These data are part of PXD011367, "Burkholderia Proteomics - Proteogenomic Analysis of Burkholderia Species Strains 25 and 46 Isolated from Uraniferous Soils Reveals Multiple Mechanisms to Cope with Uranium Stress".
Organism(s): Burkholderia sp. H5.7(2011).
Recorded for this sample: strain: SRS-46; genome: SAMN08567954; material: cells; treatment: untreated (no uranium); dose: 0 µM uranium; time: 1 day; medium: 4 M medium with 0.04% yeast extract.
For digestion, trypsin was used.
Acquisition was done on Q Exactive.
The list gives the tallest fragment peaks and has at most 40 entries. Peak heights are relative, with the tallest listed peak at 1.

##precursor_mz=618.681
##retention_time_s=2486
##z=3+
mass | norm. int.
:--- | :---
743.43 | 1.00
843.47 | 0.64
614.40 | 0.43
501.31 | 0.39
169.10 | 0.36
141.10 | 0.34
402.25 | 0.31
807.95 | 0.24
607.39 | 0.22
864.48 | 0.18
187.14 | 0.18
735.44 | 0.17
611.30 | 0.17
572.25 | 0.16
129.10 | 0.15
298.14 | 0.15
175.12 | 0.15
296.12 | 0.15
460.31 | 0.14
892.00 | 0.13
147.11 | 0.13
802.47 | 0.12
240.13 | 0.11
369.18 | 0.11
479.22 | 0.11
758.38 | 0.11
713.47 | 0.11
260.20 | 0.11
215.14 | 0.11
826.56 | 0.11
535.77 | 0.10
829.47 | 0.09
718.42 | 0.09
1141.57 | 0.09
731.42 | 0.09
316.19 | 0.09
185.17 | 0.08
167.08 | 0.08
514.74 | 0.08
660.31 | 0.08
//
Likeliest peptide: APAEPQRYDLVLVAVGR
Match probability: 99%
Also possible: nothing close
PTMs: none
Molecular formula: C83H136N24O24
Explained intensity: 63%
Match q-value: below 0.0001
Order not shown by the fragments: P5-D9, A14-G16
Matched peaks:
ion	m/z
y(13)^2	743.43
y(15)^2	843.47
y(6)	614.40
y(5)	501.31
b(2)	169.10
a(2)	141.10
y(4)	402.25
y(14)^2	807.95
internal PAE	298.14
y(1)	175.12
y(16)^2	892.00
b(3)	240.13
b(4)	369.18
y(7)	713.47
y(8)	826.56
b(10)	1141.57
b(9)^2	514.74
internal PQRYD	660.31